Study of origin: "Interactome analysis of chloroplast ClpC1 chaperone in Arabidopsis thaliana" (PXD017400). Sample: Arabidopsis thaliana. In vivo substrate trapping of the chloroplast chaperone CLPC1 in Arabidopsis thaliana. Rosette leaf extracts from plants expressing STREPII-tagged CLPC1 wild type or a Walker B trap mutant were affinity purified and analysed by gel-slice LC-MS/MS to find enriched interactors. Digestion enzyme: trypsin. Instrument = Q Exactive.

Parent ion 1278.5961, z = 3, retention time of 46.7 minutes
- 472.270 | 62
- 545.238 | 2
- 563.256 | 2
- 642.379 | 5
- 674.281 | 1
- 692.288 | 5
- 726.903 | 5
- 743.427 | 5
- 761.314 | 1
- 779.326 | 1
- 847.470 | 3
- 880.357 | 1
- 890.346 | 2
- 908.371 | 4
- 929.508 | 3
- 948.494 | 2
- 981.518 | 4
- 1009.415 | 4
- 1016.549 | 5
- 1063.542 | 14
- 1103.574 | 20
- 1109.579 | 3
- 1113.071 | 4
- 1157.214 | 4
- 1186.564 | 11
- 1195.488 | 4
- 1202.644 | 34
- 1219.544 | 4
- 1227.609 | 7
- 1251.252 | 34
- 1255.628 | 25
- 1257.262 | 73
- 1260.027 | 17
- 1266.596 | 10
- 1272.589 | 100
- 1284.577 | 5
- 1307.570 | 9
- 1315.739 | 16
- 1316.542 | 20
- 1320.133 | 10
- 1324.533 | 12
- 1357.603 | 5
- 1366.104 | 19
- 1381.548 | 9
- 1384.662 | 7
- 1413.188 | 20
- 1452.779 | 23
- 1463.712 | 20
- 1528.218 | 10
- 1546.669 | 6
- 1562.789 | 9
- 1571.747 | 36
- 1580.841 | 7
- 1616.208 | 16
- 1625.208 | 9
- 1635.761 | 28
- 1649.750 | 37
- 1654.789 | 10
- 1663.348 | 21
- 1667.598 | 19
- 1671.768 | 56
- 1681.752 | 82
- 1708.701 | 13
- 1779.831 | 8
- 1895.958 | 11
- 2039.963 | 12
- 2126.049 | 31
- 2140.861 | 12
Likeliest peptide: EM[Oxidation]SKAESETGEEGPMVTESDIQHIVSSWTGIPVEK
Probability: 99%
Not ruled out: n/a
Chemical formula: C162H257N41O62S2 | Calculated monoisotopic mass: 3832.7659 Da | Share of listed intensity explained: 78% | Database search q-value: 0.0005 | Protein match: Chaperone protein ClpC1, chloroplastic (CLPC1, Q9FI56) | Protein positions: 556-590 | Protein's organism: Arabidopsis thaliana | Observed mass: 3832.766 Da | Residues the ladder does not order: E1-M2, S3-K4, P14-M15, T17-E18, S19-D20, P32-V33, E34-K35
Matched peaks: 472.270 [y4] | 642.379 [y6 +GI] | 743.427 [y7 +T] | 929.508 [y8 +W] | 1016.549 [y9 +S] | 1103.574 [y10 +S] | 1202.644 [y11 +V] | 1315.739 [y12 +I] | 1452.779 [y13 +H] | 726.903 [y13 2+] | 1580.841 [y14 +Q] | 847.470 [y15 2+ +I] | 1895.958 [y17 +SD] | 948.494 [y17 2+] | 2126.049 [y19 +TE] | 1063.542 [y19 2+] | 1113.071 [y20 2+ +V] | 1255.628 [y23 2+ +GPM] | 1320.133 [y24 2+ +E] | 1384.662 [y25 2+ +E] | 1413.188 [y26 2+ +G] | 1463.712 [y27 2+ +T] | 1528.218 [y28 2+ +E] | 1571.747 [y29 2+ +S] | 1671.768 [y31 2+ +AE] | 1186.564 [y33 3+ +SK] | 563.256 [b5] | 692.288 [b6 +E] | 779.326 [b7 +S] | 908.371 [b8 +E] | 1009.415 [b9 +T] | 1195.488 [b11 +GE] | 1324.533 [b12 +E] | 1381.548 [b13 +G] | 1708.701 [b16 +PMV] | 2140.861 [b20] | 1260.027 [b23 2+ +IQH] | 1366.104 [b25 2+ +IV] | 1625.208 [b30 2+] | 1681.752 [b31 2+ +I] | 1779.831 [b33 2+ +PV] | 545.238 [b5-H2O] | 674.281 [b6-H2O] | 761.314 [b7-H2O] | 890.346 [b8-H2O] | 1307.570 [b24-H2O 2+] | 1357.603 [b25-NH3 2+] | 1616.208 [b30-H2O 2+] | 1257.262 [prec-CH4SO 3+] | 1272.589 [prec-H2O 3+]